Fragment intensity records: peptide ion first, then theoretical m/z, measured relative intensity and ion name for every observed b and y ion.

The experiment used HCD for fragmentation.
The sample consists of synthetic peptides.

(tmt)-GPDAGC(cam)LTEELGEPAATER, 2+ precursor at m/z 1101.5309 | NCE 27
(1703.791 | 0.14) <y16>
(1632.753 | 0.05) <y15>
(1558.726 | 0.18) <b13>
(1372.662 | 0.05) <b11>
(1302.617 | 0.06) <y12>
(1259.578 | 0.09) <b10>
(1201.570 | 0.05) <y11>
(1130.535 | 0.12) <b9>
(1072.527 | 0.14) <y10>
(1001.492 | 0.05) <b8>
(958.439 | 0.06) <y18^2>
(943.484 | 0.15) <y9>
(900.445 | 0.10) <b7>
(830.400 | 0.12) <y8>
(644.336 | 0.70) <y6>
(570.308 | 0.11) <b4>
(499.271 | 1.00) <b3>
(476.246 | 0.06) <y4>
(405.209 | 0.04) <y3>
(287.192 | 0.12) <b1>
(175.119 | 0.23) <y1>

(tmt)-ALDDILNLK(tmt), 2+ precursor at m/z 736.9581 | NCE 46
(984.556 | 0.05) <b7>
(944.598 | 0.02) <y6>
(870.513 | 0.08) <b6>
(829.571 | 0.03) <y5>
(757.429 | 0.17) <b5>
(716.487 | 0.07) <y4>
(644.345 | 1.00) <b4>
(603.403 | 0.10) <y3>
(530.316 | 0.04) <y7^2>
(529.318 | 0.27) <b3>
(489.360 | 0.11) <y2>
(415.289 | 0.01) <y5^2>
(414.291 | 0.11) <b2>
(376.276 | 0.23) <y1>
(301.207 | 0.37) <b1>

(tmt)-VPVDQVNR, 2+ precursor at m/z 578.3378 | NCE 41
(867.514 | 0.03) <b6>
(827.437 | 1.00) <y7>
(768.445 | 0.22) <b5>
(730.384 | 0.07) <y6>
(640.387 | 0.43) <b4>
(631.316 | 0.10) <y5>
(525.360 | 0.15) <b3>
(516.289 | 0.81) <y4>
(426.291 | 0.04) <b2>
(414.222 | 0.02) <y7^2>
(388.230 | 0.06) <y3>
(329.239 | 0.86) <b1>
(289.162 | 0.07) <y2>
(175.119 | 0.62) <y1>

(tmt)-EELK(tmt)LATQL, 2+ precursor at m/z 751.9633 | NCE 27
(1243.766 | 0.03) <b7>
(1144.714 | 0.05) <y8>
(1142.719 | 0.05) <b6>
(1071.681 | 0.03) <b5>
(1015.671 | 0.06) <y7>
(958.597 | 0.03) <b4>
(902.587 | 0.04) <y6>
(686.416 | 1.00) <b8^2>
(622.387 | 0.57) <b7^2>
(601.339 | 0.07) <b3>
(572.861 | 0.06) <y8^2>
(571.863 | 0.59) <b6^2>
(545.329 | 0.03) <y5>
(536.344 | 0.25) <b5^2>
(488.255 | 0.18) <b2>
(479.802 | 0.15) <b4^2>
(432.245 | 0.02) <y4>
(361.208 | 0.08) <y3>
(359.213 | 0.14) <b1>
(260.160 | 0.06) <y2>

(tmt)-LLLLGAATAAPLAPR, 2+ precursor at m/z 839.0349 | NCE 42
(1334.815 | 0.13) <y14>
(1221.731 | 0.17) <y13>
(1124.724 | 0.06) <b10>
(1108.647 | 0.24) <y12>
(1053.687 | 0.03) <b9>
(995.563 | 0.32) <y11>
(982.650 | 0.06) <b8>
(938.542 | 0.06) <y10>
(881.602 | 0.11) <b7>
(867.505 | 0.07) <y9>
(810.565 | 0.14) <b6>
(796.468 | 0.07) <y8>
(739.528 | 0.22) <b5>
(695.420 | 0.06) <y7>
(682.506 | 0.18) <b4>
(624.383 | 0.09) <y6>
(569.422 | 0.56) <b3>
(553.346 | 0.18) <y5>
(456.338 | 0.89) <b2>
(343.254 | 1.00) <b1>
(343.209 | 0.08) <y3>
(272.172 | 0.21) <y2>
(175.119 | 0.10) <y1>

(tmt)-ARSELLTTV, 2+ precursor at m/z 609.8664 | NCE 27
(1000.599 | 0.15) <b7>
(899.551 | 0.22) <b6>
(786.467 | 0.03) <b5>
(551.327 | 1.00) <b8^2>
(500.803 | 0.56) <b7^2>
(450.279 | 0.22) <b6^2>
(393.737 | 0.09) <b5^2>
(337.195 | 0.07) <b4^2>
(320.182 | 0.08) <y3>
(219.134 | 0.35) <y2>
(118.086 | 0.03) <y1>

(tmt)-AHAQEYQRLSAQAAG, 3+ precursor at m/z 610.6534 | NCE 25
(842.442 | 0.90) <b13^2>
(806.923 | 1.00) <b12^2>
(742.894 | 0.30) <b11^2>
(707.375 | 0.12) <b10^2>
(663.859 | 0.05) <b9^2>
(607.317 | 0.05) <b8^2>
(509.303 | 0.05) <b3>
(465.238 | 0.08) <b6^2>
(451.246 | 0.02) <y9^2>
(438.266 | 0.08) <b2>
(383.706 | 0.20) <b5^2>
(346.172 | 0.02) <y4>
(319.185 | 0.12) <b4^2>
(218.114 | 0.15) <y3>
(147.076 | 0.33) <y2>

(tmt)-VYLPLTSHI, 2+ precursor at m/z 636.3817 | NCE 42
(1003.603 | 0.03) <b7>
(916.570 | 0.06) <b6>
(815.523 | 0.13) <b5>
(702.439 | 0.06) <b4>
(667.377 | 0.03) <y6>
(605.386 | 1.00) <b3>
(492.302 | 0.69) <b2>
(457.241 | 0.03) <y4>
(356.193 | 0.06) <y3>
(329.239 | 0.35) <b1>
(269.161 | 0.31) <y2>

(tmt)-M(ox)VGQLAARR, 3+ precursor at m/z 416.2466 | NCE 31
(870.527 | 0.06) <y8>
(774.438 | 0.04) <b5>
(771.458 | 0.05) <y7>
(714.437 | 0.07) <y6>
(661.354 | 0.35) <b4>
(586.378 | 0.18) <y5>
(536.810 | 0.08) <b8^2>
(533.295 | 0.23) <b3>
(476.274 | 0.16) <b2>
(473.294 | 0.48) <y4>
(435.767 | 0.43) <y8^2>
(402.257 | 0.26) <y3>
(386.233 | 0.38) <y7^2>
(377.206 | 0.17) <b1>
(357.722 | 0.04) <y6^2>
(331.220 | 0.06) <y2>
(293.693 | 0.16) <y5^2>
(237.151 | 0.07) <y4^2>
(201.632 | 0.05) <y3^2>
(175.119 | 1.00) <y1>

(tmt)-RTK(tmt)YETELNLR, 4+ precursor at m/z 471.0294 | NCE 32
(1037.526 | 0.07) <y8>
(874.463 | 0.19) <y7>
(797.454 | 0.56) <b9^2>
(748.420 | 0.06) <y10^2>
(745.420 | 0.56) <y6>
(740.432 | 0.22) <b8^2>
(697.896 | 0.13) <y9^2>
(683.890 | 0.65) <b7^2>
(644.373 | 0.48) <y5>
(619.369 | 0.07) <b6^2>
(569.666 | 0.55) <b10^3>
(568.845 | 0.07) <b5^2>
(531.972 | 0.99) <b9^3>
(515.330 | 0.83) <y4>
(493.957 | 0.43) <b8^3>
(465.600 | 0.04) <y9^3>
(456.263 | 1.00) <b7^3>
(413.248 | 0.08) <b6^3>
(402.246 | 0.61) <y3>
(386.271 | 0.04) <b1>
(379.566 | 0.43) <b5^3>
(336.552 | 0.05) <b4^3>
(288.203 | 0.16) <y2>
(282.197 | 0.04) <b3^3>
(193.639 | 0.07) <b1^2>
(175.119 | 0.64) <y1>